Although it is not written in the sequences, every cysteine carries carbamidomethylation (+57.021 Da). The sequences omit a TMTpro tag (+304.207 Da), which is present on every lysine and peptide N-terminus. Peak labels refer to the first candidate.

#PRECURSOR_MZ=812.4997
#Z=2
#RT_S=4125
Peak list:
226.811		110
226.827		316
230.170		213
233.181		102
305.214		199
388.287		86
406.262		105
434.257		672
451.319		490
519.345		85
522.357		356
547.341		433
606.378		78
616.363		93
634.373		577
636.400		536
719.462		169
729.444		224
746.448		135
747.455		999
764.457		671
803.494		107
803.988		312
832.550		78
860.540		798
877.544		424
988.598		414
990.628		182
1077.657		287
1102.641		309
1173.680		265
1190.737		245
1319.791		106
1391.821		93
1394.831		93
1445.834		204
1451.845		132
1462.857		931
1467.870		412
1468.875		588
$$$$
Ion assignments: cleaved tag (305.214); a1 (406.262); b1 (434.257); y1 (451.319); a2 (519.345); y2 (522.357); b2 (547.341); a3 (606.378); b3-18 (616.363); b3 (634.373); y3 (636.400); a4 (719.462); b4-18 (729.444); y4-18 (746.448); b4 (747.455); y4 (764.457); precursor-18(2+) (803.494); precursor-17(2+) (803.988); a5 (832.550); b5 (860.540); y5 (877.544); b6 (988.598); y6 (990.628); y7 (1077.657); b7 (1102.641); b8 (1173.680); y8 (1190.737)
Peptide matches:
* ELSLIQNAK | 99%
Modified residues: only the fixed ones; Formula: C60[13C]14H128N14[15N]4O21; Precursor mass error: -0.2 ppm; Protein's organism: Bdellovibrio bacteriovorus; Order not shown by the fragments: none

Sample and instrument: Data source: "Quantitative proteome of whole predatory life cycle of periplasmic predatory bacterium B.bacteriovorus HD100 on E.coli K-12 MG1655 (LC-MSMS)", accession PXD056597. In terms of species, the sample is from Bdellovibrio bacteriovorus HD100. The sample: strain: HD100 and K-12 MG1655; material: cell pellet; genotype: wild type; medium: Ca/HEPES buffer. The protein sample was treated with trypsin for digestion. Acquisition was done on Orbitrap Fusion Lumos.